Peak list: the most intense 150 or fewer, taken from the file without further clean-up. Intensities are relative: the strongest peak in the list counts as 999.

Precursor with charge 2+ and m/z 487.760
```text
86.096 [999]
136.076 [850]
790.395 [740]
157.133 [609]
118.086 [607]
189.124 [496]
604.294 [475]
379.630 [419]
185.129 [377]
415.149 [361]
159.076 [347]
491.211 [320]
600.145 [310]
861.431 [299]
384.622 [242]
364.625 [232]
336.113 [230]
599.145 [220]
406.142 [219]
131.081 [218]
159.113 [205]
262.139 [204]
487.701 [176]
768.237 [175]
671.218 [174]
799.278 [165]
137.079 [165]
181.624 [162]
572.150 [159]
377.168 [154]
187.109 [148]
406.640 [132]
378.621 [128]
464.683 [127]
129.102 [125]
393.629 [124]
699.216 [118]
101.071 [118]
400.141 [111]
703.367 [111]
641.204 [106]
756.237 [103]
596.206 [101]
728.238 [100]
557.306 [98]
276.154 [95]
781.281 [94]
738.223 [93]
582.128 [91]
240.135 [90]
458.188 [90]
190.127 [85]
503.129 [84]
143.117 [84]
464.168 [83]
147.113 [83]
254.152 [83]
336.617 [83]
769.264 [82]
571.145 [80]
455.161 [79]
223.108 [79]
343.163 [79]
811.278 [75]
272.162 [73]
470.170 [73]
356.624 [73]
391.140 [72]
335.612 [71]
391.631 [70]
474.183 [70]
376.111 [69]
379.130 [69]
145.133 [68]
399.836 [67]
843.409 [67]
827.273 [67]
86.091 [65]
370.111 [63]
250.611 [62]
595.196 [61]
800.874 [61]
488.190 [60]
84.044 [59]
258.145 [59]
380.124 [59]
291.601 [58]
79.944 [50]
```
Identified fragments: 147.11 (y1), 262.14 (y2), 377.17 (y3), 491.21 (y4), 604.29 (y5), 703.37 (y6), 790.40 (y7), 861.43 (y8), 185.13 (b2), 272.16 (b3), 129.10 (y1-H2O), 474.18 (y4-NH3), 254.15 (b3-H2O), 157.13 (a2), 240.14 (internal-ASV-H2O), 258.15 (internal-ASV), 343.16 (internal-LND), 458.19 (internal-LNDD), 86.10 (Imm-L/I)
Top candidate: LASVLNDDK - confident
PTMs: none; Theoretical neutral mass: 973.5080 Da

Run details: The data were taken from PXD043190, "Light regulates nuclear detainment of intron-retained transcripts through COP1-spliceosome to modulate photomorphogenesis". Taxon: Arabidopsis thaliana. Experimental condition: genotype: DCS1 overexpression (YFP tag); treatment: immunoprecipitation bait DCS1 (YFP tag). Digestion protease: trypsin. Spectra from Orbitrap Fusion, fragmentation method HCD.